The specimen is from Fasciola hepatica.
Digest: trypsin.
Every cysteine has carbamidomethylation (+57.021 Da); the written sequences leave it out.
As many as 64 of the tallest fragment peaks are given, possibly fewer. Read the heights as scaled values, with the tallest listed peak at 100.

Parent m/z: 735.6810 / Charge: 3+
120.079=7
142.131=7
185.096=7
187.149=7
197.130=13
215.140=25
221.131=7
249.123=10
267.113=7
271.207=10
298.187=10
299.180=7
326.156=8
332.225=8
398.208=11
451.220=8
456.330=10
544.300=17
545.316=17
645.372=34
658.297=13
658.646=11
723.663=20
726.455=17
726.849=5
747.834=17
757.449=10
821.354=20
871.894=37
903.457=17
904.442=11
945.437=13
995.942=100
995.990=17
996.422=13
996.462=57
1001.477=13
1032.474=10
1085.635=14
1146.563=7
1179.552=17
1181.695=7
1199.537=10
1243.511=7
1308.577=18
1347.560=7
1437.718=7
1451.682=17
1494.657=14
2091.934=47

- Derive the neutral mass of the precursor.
  Result 2204.021 Da; calc: (m/z − 1.00728) × 3.

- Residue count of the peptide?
  Number of residues: 19.

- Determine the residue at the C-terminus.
  K (lysine).

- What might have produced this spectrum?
  ITTFTFGEEFEEETPDGKK
Chance of being right: 99%
Other contenders: none close

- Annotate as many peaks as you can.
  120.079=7 imm. F
142.131=7 ?
185.096=7 ?
187.149=7 ?
197.130=13 b(2)-H2O
215.140=25 b(2)
221.131=7 ?
249.123=10 internal-TF
267.113=7 ?
271.207=10 ?
298.187=10 ?
299.180=7 ?
326.156=8 ?
332.225=8 y(3)
398.208=11 ?
451.220=8 internal-TTFT
456.330=10 ?
544.300=17 y(5)
545.316=17 ?
645.372=34 ?
658.297=13 ?
658.646=11 ?
723.663=20 ?
726.455=17 ?
726.849=5 ?
747.834=17 y(13)(2+)
757.449=10 ?
821.354=20 y(14)(2+)
871.894=37 y(15)(2+)
903.457=17 y(8)
904.442=11 ?
945.437=13 y(16)(2+)
995.942=100 y(17)(2+)
995.990=17 ?
996.422=13 ?
996.462=57 ?
1001.477=13 ?
1032.474=10 y(9)
1085.635=14 ?
1146.563=7 ?
1179.552=17 y(10)
1181.695=7 ?
1199.537=10 ?
1243.511=7 ?
1308.577=18 y(11)
1347.560=7 ?
1437.718=7 ?
1451.682=17 ?
1494.657=14 y(13)
2091.934=47 y(18)

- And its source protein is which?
  Fatty acid-binding protein Fh15 (Q7M4G0), residues 61 to 79.